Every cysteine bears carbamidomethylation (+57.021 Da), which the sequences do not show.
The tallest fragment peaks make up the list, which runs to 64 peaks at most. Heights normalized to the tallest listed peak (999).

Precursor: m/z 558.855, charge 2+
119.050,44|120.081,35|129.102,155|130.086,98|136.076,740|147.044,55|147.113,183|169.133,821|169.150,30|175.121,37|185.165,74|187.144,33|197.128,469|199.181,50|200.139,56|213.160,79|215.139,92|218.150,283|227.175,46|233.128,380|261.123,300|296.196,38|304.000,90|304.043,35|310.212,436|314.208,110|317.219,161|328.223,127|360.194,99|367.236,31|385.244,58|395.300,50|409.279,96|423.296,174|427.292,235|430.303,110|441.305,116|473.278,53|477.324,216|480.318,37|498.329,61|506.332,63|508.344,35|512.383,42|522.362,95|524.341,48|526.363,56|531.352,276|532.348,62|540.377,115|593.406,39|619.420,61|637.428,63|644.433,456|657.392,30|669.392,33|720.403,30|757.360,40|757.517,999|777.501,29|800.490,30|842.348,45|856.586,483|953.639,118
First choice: YPVLITLVAK, probability 99%
Modified residues: none | Molecular formula: C55H93N11O13 | Theoretical neutral mass: 1115.6954 Da | Matched intensity: 86% | Backbone bonds with an ion: 9 of 9 | Species: Helicobacter cinaedi | Observed mass: 1115.695 Da | Residues whose order the peaks leave open: none
Peak identities: 129.102 -> y1-H2O, 130.086 -> y1-NH3, 136.076 -> Imm-Y, 147.113 -> y1, 169.133 -> internal PV-CO, 185.165 -> internal VL-CO, 187.144 -> internal IT-CO, 197.128 -> internal PV, 199.181 -> internal LI-CO, 200.139 -> y2-H2O, 213.160 -> internal VL, 215.139 -> internal IT, 218.150 -> y2, 227.175 -> internal LI, 233.128 -> a2, 261.123 -> b2, 310.212 -> internal PVL, 314.208 -> y6-NH3++, 317.219 -> y3, 328.223 -> internal LIT, 360.194 -> b3, 385.244 -> internal TLVA, 423.296 -> internal PVLI, 427.292 -> internal VLIT, 430.303 -> y4, 441.305 -> internal LITL, 473.278 -> b4, 477.324 -> y9++, 524.341 -> internal PVLIT, 531.352 -> y5, 637.428 -> internal PVLITL, 644.433 -> y6, 669.392 -> b6-H2O, 757.517 -> y7, 800.490 -> b7, 856.586 -> y8, 953.639 -> y9

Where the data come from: Sample source (organism): Helicobacter cinaedi CCUG 18818 = ATCC BAA-847. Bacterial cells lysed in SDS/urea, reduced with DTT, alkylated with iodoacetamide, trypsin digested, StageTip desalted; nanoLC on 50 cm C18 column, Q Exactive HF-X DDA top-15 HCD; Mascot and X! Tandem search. Recorded for this sample: strain: ATCC BAA-847. Digestion of the proteins employed trypsin.